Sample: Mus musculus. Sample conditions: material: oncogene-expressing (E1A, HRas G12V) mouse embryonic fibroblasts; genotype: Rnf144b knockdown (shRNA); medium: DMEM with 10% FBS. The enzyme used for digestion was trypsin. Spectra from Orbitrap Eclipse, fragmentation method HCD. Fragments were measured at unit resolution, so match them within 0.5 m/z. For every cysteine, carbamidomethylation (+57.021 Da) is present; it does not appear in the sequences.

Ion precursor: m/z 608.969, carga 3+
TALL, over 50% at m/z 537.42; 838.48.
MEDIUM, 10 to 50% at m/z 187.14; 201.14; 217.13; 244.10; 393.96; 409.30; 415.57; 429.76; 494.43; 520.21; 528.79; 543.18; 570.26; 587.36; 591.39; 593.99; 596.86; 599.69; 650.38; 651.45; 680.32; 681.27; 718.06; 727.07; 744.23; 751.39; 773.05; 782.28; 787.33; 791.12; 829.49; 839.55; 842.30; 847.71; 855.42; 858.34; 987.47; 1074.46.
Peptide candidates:
1. MLQREEAESTLQSFR | high
PTMs: none
Chemical formula: C76H125N23O27S
Calculated mass: 1823.8836 Da
Matched intensity: 66%
Bonds covered: 10 of 14
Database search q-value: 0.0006
Precursor neutral mass: 1823.885 Da
Peak assignments:
m/z 409.30: y3
m/z 537.42: y4
m/z 650.38: y5
m/z 751.39: y6
m/z 838.48: y7
m/z 727.07: y12(2+)
m/z 791.12: y13(2+)
m/z 847.71: y14(2+)
m/z 187.14: b3(2+)
m/z 787.33: b6
m/z 858.34: b7
m/z 429.76: b7(2+)
m/z 987.47: b8
m/z 494.43: b8(2+)
m/z 1074.46: b9
m/z 718.06: y12-18(2+)
m/z 528.79: b9-18(2+)
m/z 217.13: a2
m/z 520.21: y9(2+) or y4-17
m/z 651.45: y5 iso1
m/z 839.55: y7 iso1